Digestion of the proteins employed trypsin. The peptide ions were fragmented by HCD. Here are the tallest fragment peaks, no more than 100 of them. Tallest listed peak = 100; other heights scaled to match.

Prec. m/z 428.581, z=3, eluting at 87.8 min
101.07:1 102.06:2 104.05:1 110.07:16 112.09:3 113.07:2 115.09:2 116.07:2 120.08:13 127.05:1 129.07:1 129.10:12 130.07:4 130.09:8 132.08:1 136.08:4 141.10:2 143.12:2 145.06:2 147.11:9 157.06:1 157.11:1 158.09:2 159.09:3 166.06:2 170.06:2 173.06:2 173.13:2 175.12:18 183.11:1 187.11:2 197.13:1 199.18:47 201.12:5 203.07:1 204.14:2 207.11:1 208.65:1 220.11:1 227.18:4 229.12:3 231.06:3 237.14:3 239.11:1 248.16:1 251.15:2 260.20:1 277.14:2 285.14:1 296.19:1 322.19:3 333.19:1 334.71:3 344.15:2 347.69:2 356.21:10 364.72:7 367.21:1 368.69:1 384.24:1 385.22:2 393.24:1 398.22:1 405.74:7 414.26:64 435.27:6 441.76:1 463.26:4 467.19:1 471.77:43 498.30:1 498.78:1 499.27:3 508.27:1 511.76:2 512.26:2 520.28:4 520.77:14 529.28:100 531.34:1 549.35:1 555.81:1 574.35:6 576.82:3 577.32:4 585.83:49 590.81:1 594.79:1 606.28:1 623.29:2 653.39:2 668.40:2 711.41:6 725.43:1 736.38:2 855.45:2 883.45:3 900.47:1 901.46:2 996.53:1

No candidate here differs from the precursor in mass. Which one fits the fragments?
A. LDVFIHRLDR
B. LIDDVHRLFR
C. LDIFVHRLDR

LIDDVHRLFR, labeled B. Match counts for b and y ions: 3 for A, 10 for B and 4 for C.

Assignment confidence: 99%
Peaks accounted for: y1 175.12, y2 322.19, y3 435.27, y4(2+) 296.19, y5(2+) 364.72, y6(2+) 414.26, y7(2+) 471.77, y8(2+) 529.28, y9(2+) 585.83, b2 227.18, y1-H2O 157.11, y1-NH3 158.09, y4-NH3 574.35, y5-NH3 711.41, y5-NH3(2+) 356.21, y6-NH3(2+) 405.74, y7-NH3(2+) 463.26, y8-H2O(2+) 520.28, y8-NH3(2+) 520.77, y9-H2O(2+) 576.82, y9-NH3(2+) 577.32, a2 199.18, int. ID-CO 201.12, int. DD-CO 203.07, int. ID 229.12, int. DD 231.06, int. VH 237.14, int. IDD 344.15, int. DDVH 467.19, int. DVHR 508.27, imm. H 110.07, imm. R-NH3 112.09, imm. F 120.08